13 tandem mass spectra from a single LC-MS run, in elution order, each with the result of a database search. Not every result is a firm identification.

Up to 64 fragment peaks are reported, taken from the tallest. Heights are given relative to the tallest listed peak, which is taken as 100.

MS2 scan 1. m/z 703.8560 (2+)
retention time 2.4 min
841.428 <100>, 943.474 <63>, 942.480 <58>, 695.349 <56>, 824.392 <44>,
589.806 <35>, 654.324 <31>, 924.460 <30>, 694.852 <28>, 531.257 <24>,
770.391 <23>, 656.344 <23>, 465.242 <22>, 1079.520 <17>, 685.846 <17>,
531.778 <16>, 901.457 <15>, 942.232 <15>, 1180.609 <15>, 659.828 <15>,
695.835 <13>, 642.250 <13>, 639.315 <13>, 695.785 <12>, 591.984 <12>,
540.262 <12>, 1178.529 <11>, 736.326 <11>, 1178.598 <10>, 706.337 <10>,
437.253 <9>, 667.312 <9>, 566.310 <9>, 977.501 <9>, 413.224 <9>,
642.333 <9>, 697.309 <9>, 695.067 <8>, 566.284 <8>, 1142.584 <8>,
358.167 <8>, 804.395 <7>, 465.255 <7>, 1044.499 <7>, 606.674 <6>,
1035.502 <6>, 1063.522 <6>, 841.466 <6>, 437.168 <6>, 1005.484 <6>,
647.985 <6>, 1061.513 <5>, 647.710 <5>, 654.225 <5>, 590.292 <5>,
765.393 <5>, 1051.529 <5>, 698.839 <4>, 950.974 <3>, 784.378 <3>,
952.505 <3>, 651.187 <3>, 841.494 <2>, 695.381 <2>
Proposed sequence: VEVHTAQTQTHR, probability 99%
Molecular formula: C58H95N21O20
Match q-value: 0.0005
Identified fragments: 413.224 y3, 642.333 y5, 770.391 y6, 841.428 y7, 942.480 y8, 1079.520 y9, 540.262 y9++, 1178.598 y10, 589.806 y10++, 654.324 y11++, 465.242 b4, 566.284 b5, 765.393 b7, 824.392 y7-NH3, 924.460 y8-H2O, 1061.513 y9-H2O, 531.257 y9-H2O++, 437.253 a4, 694.852 parent-H2O++, 695.349 parent-NH3++

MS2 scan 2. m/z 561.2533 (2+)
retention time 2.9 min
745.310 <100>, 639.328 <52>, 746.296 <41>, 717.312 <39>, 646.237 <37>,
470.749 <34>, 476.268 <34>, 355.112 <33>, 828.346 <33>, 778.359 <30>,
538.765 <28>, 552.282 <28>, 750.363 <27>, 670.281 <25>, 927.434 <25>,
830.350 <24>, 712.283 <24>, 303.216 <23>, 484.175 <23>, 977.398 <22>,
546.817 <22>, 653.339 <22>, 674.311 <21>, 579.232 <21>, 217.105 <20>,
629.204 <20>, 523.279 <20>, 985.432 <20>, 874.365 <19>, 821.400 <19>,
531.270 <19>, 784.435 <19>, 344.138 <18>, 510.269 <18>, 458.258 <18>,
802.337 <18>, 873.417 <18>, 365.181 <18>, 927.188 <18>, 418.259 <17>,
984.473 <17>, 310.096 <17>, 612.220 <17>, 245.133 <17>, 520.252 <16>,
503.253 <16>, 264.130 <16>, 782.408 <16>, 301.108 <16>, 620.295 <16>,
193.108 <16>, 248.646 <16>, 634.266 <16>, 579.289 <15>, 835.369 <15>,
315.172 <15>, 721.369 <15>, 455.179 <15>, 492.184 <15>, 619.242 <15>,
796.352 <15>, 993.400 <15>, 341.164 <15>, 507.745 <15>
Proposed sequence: [+57.0215]-HC[+57.0215]QYVTEK, probability 85%
Molecular formula: C47H72N14O16S
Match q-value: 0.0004
Identified fragments: 476.268 y4, 639.328 y5, 927.434 y7, 355.112 b2, 646.237 b4, 745.310 b5, 458.258 y4-H2O, 750.363 y6-NH3, 629.204 b4-NH3, 828.346 b6-H2O, 455.179 a3, 717.312 a5

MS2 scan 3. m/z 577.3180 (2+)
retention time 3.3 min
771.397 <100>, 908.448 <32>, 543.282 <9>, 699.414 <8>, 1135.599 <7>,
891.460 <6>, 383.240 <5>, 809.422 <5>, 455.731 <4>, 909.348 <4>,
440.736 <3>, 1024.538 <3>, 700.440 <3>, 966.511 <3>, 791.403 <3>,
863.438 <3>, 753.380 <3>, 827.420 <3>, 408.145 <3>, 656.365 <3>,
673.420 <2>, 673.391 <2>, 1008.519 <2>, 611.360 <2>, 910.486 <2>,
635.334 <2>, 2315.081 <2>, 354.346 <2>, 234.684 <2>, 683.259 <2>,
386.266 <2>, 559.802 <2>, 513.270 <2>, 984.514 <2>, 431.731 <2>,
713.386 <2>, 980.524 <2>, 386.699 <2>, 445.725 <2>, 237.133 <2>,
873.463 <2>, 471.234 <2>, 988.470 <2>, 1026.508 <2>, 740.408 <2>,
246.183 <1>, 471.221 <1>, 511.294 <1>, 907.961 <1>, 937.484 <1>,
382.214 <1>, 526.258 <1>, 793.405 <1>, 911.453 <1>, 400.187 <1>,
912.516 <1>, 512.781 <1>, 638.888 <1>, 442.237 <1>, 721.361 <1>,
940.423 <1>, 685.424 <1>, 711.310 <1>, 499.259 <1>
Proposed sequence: [+57.0215]-LRSEIDHVK, probability 75%
Identified fragments: 246.183 y2, 383.240 y3, 611.360 y5, 740.408 y6, 827.420 y7, 543.282 b4, 656.365 b5, 771.397 b6, 908.448 b7, 809.422 y7-H2O, 966.511 y8-NH3, 526.258 b4-NH3, 753.380 b6-H2O, 445.725 b7-H2O++, 237.133 internal-HV

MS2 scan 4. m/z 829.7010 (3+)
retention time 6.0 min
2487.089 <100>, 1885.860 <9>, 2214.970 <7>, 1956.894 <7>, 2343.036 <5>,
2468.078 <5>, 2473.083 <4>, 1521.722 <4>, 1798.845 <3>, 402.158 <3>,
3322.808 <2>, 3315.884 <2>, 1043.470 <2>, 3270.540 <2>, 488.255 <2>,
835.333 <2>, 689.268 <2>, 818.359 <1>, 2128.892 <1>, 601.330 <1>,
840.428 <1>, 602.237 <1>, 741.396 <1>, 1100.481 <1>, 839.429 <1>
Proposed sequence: SGQEEASYNC[+57.0215]HNSAITHLEPSR, probability 99%
Molecular formula: C101H155N33O39S
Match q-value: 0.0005
Identified fragments: 488.255 y4, 601.330 y5, 839.429 y7, 1521.722 y13, 1798.845 y15, 1885.860 y16, 1956.894 y17, 1043.470 y18++, 2214.970 y19, 2343.036 y20, 402.158 b4, 602.237 b6, 689.268 b7, 2128.892 b19, 2487.089 parent

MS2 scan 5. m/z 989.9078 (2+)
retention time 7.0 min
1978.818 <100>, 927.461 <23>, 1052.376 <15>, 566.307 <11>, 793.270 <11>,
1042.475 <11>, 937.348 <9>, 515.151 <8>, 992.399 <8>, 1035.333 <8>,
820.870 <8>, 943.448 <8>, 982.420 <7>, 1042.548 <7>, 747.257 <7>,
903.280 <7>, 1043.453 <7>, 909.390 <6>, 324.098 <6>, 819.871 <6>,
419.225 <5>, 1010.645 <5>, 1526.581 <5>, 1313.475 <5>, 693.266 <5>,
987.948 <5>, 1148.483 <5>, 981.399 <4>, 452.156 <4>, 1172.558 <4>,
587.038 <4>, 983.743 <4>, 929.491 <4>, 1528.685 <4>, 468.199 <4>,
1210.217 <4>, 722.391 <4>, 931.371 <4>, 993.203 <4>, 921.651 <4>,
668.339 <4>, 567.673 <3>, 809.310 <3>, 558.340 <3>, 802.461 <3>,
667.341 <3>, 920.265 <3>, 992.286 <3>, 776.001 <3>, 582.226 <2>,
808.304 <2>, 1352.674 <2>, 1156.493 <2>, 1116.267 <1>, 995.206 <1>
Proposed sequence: YC[+57.0215]QQNNEDPYTFGGGTK, probability 90%
Molecular formula: C84H119N23O31S
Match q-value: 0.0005
Identified fragments: 419.225 y5, 667.341 y7, 927.461 y9, 1042.475 y10, 324.098 b2, 452.156 b3, 808.304 b6, 937.348 b7, 1052.376 b8, 1035.333 b8-NH3, 981.399 parent-NH3++, 1978.818 parent

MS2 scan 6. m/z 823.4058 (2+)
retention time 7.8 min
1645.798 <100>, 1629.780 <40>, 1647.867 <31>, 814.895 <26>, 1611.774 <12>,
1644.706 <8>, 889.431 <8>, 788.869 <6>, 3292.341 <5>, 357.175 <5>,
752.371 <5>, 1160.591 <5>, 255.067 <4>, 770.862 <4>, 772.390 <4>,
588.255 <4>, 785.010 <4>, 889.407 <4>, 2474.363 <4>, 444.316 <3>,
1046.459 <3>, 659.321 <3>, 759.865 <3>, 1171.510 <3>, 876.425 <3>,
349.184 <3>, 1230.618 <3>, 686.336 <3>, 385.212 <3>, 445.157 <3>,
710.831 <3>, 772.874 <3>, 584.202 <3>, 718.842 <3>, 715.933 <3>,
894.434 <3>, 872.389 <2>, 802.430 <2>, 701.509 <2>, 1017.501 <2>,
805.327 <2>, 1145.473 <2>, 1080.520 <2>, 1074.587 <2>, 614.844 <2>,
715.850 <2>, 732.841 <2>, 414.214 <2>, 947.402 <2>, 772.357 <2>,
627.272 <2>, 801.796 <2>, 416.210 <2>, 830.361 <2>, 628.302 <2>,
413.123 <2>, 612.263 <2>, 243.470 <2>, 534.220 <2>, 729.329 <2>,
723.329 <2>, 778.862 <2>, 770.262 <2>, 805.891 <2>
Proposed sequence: QSISNNLHWYQQK, probability 95%
Molecular formula: C73H108N22O22
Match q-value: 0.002
Identified fragments: 752.371 y5, 889.431 y6, 1230.618 y9, 659.321 y10++, 715.850 y11++, 416.210 b4, 894.434 b8, 1080.520 b9, 686.336 b11++, 872.389 y6-NH3, 627.272 b6-NH3, 876.425 b8-H2O, 814.895 parent-NH3++, 1645.798 parent

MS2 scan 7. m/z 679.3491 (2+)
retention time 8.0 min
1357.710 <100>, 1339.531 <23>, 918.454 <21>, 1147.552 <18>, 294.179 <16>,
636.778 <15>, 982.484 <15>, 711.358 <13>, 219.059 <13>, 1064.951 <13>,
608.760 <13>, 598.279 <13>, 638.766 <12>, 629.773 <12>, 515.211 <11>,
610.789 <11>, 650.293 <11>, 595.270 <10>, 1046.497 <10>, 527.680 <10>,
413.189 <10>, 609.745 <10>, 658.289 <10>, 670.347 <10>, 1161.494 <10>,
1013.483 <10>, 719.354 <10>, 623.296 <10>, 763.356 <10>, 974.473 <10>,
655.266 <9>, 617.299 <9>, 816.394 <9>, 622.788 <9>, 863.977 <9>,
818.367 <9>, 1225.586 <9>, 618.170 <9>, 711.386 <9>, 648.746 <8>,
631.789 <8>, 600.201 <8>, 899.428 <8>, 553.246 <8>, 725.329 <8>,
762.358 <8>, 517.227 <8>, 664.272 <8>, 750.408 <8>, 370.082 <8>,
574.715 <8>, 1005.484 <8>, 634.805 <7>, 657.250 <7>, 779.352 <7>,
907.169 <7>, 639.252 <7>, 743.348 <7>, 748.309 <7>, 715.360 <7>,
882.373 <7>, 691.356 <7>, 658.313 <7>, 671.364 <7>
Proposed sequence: PITQGVDTSNPTK, probability 90%
Molecular formula: C57H96N16O22
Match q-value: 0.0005
Identified fragments: 762.358 y7, 918.454 y9, 1046.497 y10, 1147.552 y11, 711.358 b7, 899.428 b9, 1013.483 b10, 294.179 b3-H2O, 670.347 parent-H2O++

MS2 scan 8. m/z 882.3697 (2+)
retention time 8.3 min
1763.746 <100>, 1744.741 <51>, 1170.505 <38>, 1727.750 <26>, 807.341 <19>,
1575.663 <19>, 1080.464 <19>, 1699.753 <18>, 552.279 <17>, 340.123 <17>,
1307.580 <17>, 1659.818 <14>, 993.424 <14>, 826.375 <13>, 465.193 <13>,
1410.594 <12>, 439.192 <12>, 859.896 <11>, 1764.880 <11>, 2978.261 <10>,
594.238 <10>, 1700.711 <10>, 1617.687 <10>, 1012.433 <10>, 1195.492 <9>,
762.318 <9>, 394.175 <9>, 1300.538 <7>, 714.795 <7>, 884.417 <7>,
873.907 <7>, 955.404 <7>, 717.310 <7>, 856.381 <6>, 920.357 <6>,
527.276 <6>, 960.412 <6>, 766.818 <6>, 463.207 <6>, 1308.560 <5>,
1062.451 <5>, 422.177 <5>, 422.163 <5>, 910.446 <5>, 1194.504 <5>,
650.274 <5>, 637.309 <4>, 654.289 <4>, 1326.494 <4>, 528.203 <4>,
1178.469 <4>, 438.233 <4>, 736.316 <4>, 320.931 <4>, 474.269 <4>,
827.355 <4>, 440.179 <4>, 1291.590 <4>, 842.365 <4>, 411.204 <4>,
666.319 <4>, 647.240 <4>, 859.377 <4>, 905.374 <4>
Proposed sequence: unidentified

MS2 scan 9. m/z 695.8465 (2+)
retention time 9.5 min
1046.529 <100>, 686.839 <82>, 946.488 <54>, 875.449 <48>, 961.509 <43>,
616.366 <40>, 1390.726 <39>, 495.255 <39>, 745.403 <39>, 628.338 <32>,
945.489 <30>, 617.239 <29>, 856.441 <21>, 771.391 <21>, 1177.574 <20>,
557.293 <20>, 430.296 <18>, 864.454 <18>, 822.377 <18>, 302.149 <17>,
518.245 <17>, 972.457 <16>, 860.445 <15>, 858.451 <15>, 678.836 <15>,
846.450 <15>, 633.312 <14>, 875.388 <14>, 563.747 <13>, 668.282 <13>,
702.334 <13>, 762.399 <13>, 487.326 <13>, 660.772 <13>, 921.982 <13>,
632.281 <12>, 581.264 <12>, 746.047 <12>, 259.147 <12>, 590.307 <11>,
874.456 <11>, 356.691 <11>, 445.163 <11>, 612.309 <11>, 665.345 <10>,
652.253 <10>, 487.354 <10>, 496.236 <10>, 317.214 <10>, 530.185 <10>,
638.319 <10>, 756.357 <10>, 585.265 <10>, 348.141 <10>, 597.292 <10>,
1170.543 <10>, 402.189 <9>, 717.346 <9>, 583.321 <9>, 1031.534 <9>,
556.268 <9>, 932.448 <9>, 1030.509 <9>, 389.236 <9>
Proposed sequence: unknown

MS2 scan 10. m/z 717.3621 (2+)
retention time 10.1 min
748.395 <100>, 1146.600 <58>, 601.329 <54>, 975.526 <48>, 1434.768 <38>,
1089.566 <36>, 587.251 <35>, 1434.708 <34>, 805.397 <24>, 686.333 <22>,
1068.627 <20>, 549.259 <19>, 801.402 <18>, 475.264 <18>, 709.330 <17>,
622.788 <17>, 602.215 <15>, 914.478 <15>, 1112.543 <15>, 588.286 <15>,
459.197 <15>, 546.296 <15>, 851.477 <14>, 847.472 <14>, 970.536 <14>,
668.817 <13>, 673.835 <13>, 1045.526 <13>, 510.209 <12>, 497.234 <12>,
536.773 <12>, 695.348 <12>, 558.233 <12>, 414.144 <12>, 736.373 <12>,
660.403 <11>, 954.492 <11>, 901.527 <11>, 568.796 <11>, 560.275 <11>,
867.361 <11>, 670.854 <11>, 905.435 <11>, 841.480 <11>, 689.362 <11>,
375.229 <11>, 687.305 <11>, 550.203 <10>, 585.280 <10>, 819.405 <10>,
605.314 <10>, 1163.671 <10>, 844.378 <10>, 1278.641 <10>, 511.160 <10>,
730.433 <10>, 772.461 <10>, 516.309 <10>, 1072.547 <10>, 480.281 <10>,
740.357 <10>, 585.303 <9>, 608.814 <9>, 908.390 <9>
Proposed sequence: [+57.0215]-VMGNQVFPEVTR, probability 75%
Identified fragments: 375.229 y3, 601.329 y5, 748.395 y6, 847.472 y7, 975.526 y8, 1089.566 y9, 1146.600 y10, 459.197 b4, 587.251 b5, 686.333 b6, 1072.547 y9-NH3, 536.773 y9-NH3++

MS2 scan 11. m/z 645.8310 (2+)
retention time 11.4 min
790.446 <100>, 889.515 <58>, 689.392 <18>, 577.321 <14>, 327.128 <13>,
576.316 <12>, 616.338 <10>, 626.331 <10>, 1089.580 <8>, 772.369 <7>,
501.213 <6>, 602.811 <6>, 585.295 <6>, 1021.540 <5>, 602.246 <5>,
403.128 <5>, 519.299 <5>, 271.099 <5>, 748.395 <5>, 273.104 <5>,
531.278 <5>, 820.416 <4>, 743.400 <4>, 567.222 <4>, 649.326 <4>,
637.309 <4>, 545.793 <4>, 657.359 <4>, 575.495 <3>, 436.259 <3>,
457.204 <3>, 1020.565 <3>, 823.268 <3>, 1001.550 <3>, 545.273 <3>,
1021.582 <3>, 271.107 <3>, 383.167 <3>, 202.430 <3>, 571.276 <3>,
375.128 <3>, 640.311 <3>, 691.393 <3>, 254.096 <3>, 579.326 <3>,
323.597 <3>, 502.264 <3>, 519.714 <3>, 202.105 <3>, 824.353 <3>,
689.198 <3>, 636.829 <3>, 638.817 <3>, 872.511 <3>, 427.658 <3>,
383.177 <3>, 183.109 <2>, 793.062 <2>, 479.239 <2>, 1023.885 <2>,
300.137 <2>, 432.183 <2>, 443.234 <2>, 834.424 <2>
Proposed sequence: SNS[-18.0106]MVTLGC[+57.0215]LVK, probability 75% / S[-18.0106]NSMVTLGC[+57.0215]LVK, probability 10%
The site of the modification is ambiguous.
Identified fragments (first sequence): 519.299 y4, 576.316 y5, 689.392 y6, 790.446 y7, 889.515 y8, 1020.565 y9, 1089.580 y10, 271.107 b3, 501.213 b5, 772.369 b8, 502.264 y4-NH3, 436.259 y8-H2O++, 636.829 parent-H2O++, 637.309 parent-NH3++, 300.137 internal-S[-18.0106]MV

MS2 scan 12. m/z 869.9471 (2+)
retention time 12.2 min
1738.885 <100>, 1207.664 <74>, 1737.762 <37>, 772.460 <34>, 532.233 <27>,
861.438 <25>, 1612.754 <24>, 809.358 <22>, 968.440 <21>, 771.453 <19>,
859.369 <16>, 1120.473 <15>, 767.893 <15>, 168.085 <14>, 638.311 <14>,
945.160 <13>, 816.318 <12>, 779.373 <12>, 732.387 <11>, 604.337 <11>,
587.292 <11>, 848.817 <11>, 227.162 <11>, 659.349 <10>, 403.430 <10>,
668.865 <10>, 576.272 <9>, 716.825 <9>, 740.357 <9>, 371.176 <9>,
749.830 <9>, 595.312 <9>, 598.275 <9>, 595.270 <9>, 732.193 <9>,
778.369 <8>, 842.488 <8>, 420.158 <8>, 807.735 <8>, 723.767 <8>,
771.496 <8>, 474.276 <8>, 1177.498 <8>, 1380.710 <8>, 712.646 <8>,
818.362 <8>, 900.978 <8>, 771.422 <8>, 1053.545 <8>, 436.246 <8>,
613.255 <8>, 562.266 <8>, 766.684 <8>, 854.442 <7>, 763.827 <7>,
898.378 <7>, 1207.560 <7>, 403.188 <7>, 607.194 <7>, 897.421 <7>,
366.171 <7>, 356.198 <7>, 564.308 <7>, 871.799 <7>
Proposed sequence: STSQQPGPNAPLSWIR, probability 50%
Identified fragments: 474.276 y3, 771.453 y6, 842.488 y7, 1207.664 y11, 604.337 y11++, 732.387 y13++, 532.233 b5, 897.421 b9, 968.440 b10, 659.349 y12-H2O++, 861.438 parent-NH3++, 1738.885 parent

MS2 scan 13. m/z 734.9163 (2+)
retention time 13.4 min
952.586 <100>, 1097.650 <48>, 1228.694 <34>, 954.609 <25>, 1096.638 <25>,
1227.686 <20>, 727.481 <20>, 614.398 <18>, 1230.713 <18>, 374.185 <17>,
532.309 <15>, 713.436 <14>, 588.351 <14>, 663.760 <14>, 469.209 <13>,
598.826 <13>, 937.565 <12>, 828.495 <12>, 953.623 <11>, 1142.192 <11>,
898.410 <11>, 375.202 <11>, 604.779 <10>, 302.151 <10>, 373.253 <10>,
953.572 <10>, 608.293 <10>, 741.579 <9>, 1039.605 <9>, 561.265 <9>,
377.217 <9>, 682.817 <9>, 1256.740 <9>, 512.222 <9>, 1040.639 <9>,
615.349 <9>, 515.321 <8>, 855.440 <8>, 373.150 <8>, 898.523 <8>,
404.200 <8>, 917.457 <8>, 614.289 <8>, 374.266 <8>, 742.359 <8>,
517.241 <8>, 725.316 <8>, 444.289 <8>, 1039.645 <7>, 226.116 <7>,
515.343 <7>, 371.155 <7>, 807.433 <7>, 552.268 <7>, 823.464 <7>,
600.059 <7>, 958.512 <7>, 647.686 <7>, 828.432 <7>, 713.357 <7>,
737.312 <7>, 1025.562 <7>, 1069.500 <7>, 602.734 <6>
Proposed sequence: [+57.0215]-ALMGSPQLVAAVVR, probability 70%
Identified fragments: 373.253 y3, 444.289 y4, 515.321 y5, 614.398 y6, 727.481 y7, 952.586 y9, 1039.645 y10, 1096.638 y11, 1227.686 y12, 517.241 b5, 614.289 b6, 742.359 b7, 855.440 b8, 1025.562 b10, 725.316 b7-NH3, 302.151 internal-LMG, 373.150 internal-MGSP

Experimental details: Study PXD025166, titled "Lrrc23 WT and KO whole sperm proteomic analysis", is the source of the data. The sample under study is from Mus musculus. Experimental condition: material: sperm; genotype: Lrrc23 knockout; extract: urea lysate, trypsin digest. The peptides result from digestion with trypsin. What were the spectra measured on? timsTOF Pro.